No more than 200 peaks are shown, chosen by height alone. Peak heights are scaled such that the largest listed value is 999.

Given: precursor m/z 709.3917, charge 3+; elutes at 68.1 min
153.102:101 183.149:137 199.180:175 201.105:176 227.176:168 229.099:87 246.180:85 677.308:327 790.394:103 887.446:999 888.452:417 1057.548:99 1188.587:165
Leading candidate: LIATLAELDVTVPINSDDVK
Confidence: fairly high, 90%
Lower-ranked matches: none
Modified residues: none | Molecular formula: C94H160N22O33 | Monoisotopic mass: 2125.1518 Da | Share of listed intensity explained: 75% | Bond coverage: 5 of 19 | Protein match: Nuclear segregation protein BFR1 (BFR1, P38934) | Taxon: Saccharomyces cerevisiae | Measured neutral mass: 2125.153 Da | Specificity: one end was not made by the enzyme | Stretches of unproven order: A3-V12, N15-D18, V19-K20
Labelled peaks: 246.180: y2+; 677.308: y6+; 790.394: y7+; 887.446: y8+; 227.176: b2+; 199.180: a2+; 888.452: y8+ iso1

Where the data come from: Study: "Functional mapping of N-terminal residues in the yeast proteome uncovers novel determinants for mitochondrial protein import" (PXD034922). The sample was obtained from Saccharomyces cerevisiae. Recorded for this sample: strain: BY4741; material: cells; genotype: ARD1-protein A tagged; treatment: bait Ard1p (NatA); extract: IgG affinity purification of translating ribosomes (sel-TRAP). Protease used: trypsin. Fragmentation was carried out by HCD, with Q Exactive as the instrument.